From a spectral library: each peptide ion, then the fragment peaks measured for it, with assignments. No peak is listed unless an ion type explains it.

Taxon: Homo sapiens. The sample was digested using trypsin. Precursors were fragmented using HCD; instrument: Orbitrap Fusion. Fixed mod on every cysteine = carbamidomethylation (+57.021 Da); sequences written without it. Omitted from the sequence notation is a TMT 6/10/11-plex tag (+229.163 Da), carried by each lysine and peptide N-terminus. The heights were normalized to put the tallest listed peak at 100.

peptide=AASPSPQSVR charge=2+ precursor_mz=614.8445
  158.092 15 "y1-17"
  159.112 10 "internal-SV-28"
  175.118 77 "y1"
  187.106 8 "internal-SV"
  226.117 34 "internal-PQ"
  230.169 97 "intact tag"
  273.211 31 "a1"
  274.186 10 "y2"
  295.139 17 "internal-SPQ-18"
  301.206 45 "b1"
  313.147 16 "internal-SPQ"
  344.192 11 "y3-17"
  344.248 17 "a2"
  372.242 36 "b2"
  431.279 11 "a3"
  459.275 56 "b3"
  569.302 20 "y5-17"
  586.328 17 "y5"
  605.836 15 "precursor-18^2+"
  625.350 21 "b5-18"
  643.358 100 "b5"
  770.412 46 "y7"
  857.451 29 "y8"
  868.466 9 "b7"
  928.483 47 "y9"
  955.508 15 "b8"
Confidence in the match: very strong, 99%

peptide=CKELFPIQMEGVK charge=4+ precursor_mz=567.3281
  120.080 37 "imm. F"
  230.170 41 "intact tag"
  376.275 89 "y1"
  438.755 46 "b3^2+"
  475.341 18 "y2"
  495.295 100 "b4^2+"
  532.364 64 "y3"
  617.358 28 "b6^2+"
  661.413 26 "y4"
  673.894 28 "b7^2+"
  737.930 22 "b8^2+"
  792.438 22 "y5"
  1136.648 15 "b5"
Confidence in the match: very strong, 99%